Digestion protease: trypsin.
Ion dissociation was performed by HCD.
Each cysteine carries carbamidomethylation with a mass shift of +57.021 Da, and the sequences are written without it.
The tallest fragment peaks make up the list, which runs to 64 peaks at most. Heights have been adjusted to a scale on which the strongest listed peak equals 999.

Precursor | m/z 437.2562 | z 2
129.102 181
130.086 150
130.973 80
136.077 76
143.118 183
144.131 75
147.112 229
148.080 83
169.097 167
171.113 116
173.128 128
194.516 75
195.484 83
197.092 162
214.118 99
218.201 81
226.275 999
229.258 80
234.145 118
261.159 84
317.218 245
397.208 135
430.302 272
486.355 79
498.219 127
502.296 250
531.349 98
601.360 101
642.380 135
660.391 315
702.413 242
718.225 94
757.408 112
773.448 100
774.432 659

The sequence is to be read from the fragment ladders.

The precursor is at m/z 437.2562, its charge is 2+, and its neutral mass is 872.498 Da.

y ladder, read from the C-terminal end, beginning with water plus a proton (19.018):
y1 147.112: +128.094 = K
y3 317.218: +170.106 = tentatively A + V, or G + L/I, order unknown
y4 430.302: +113.084 = L/I
y5 531.349: +101.047 = T
y6 660.391: +129.042 = E
y7 774.432: +114.041 = N
Going from the last y ion to the whole peptide (MH+): 99.07 = V

These steps get as far as VNETL[170.106]K, leaving the gaps open. Leu and Ile weigh the same, so both are written L.

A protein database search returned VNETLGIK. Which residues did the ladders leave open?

170.106: GI, 170.106 by calculation
Peptide mass: 872.497 Da (calculated).

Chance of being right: 99%
Fragment matches:
ion	m/z
y1-H2O	129.102
y1-NH3	130.086
y1	147.112
b2-NH3	197.092
b2	214.118
y3	317.218
y4	430.302
y5	531.349
y6-H2O	642.380
y6	660.391
y7-NH3	757.408
y7	774.432